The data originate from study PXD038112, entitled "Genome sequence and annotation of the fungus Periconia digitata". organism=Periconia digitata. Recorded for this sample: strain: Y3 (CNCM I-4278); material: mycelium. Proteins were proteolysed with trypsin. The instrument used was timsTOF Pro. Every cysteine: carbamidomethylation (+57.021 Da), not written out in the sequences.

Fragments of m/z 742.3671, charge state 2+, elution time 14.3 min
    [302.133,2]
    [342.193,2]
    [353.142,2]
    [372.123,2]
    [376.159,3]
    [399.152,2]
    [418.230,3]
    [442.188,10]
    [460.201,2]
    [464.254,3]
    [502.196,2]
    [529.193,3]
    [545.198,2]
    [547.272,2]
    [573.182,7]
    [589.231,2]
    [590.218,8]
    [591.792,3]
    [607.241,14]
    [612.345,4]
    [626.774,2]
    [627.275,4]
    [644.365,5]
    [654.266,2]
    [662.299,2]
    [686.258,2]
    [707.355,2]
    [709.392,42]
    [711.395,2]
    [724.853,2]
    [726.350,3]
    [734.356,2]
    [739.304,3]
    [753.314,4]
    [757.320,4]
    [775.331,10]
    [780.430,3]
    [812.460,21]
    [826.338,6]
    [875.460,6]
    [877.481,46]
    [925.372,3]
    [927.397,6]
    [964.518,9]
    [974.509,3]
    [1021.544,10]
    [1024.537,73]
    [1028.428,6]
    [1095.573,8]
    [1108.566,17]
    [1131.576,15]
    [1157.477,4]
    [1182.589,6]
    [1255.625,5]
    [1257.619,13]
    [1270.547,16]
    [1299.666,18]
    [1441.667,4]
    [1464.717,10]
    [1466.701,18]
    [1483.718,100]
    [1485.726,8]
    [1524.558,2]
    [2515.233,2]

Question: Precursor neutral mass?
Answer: 1482.720 Da, where the mass equals 2 times (m/z − 1.00728).

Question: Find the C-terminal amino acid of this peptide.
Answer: That is arginine (R).

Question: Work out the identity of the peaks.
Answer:
612.35  y6
709.39  y7 +P
780.43  y8 +A
877.48  y9 +P
964.52  y10 +S
1021.54  y11 +G
1108.57  y12 +S
1255.63  y13 +F
376.16  b3 +NNF
607.24  b6 +SGS
775.33  b8 +PA
502.20  b5-H2O
589.23  b6-H2O
590.22  b6-NH3
757.32  b8-H2O
1483.72  p

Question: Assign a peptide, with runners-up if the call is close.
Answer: NNFSGSPAPPPAATR
Probability: 0.99
Probably mixed in: AETSAPDPAPTTVAR, charge 2, m/z 742.37; its peaks: b3 302.13, b5 460.20, y6 644.37, y8 812.46, y10 1024.54, y11 1095.57